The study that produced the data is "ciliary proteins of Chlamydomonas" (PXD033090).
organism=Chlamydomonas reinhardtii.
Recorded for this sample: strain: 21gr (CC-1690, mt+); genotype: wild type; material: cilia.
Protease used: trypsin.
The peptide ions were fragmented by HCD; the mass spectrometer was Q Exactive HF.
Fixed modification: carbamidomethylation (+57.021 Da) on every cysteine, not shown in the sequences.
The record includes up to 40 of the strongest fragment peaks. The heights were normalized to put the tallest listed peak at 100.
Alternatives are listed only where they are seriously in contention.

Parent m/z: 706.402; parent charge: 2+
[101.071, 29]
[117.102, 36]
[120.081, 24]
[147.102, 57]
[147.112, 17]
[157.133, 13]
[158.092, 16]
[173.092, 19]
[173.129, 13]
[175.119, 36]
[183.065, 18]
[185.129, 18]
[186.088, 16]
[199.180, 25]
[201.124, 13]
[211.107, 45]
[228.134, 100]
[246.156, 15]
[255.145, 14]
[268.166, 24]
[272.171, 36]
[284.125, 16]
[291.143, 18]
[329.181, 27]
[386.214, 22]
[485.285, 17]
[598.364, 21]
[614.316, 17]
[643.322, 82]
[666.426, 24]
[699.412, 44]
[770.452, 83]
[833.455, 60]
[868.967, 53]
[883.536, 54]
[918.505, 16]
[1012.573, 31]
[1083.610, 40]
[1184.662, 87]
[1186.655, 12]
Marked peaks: 175.119 -> y1 +R, 272.171 -> y2 +P, 386.214 -> y3 +N, 485.285 -> y4 +V, 598.364 -> y5 +I, 699.412 -> y6 +T, 770.452 -> y7 +A, 883.536 -> y8 +L, 1012.573 -> y9 +E, 1083.610 -> y10 +A, 1184.662 -> y11 +T, 228.134 -> b2 +VQ, 329.181 -> b3 +T, 158.092 -> y1-NH3, 255.145 -> y2-NH3, 211.107 -> b2-NH3, 157.133 -> int(LA-CO), 173.092 -> int(TA), 185.129 -> int(LA), 101.071 -> Imm-Q
Peptide candidates:
1. VQTAELATIVNPR | 99%
PTMs: none | Formula: C61H106N18O20 | Monoisotopic mass: 1410.7831 Da | Matched intensity: 58% | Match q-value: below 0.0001 | Protein match: Uncharacterized protein (CHLRE_06g310400v5, A0A2K3DRS7)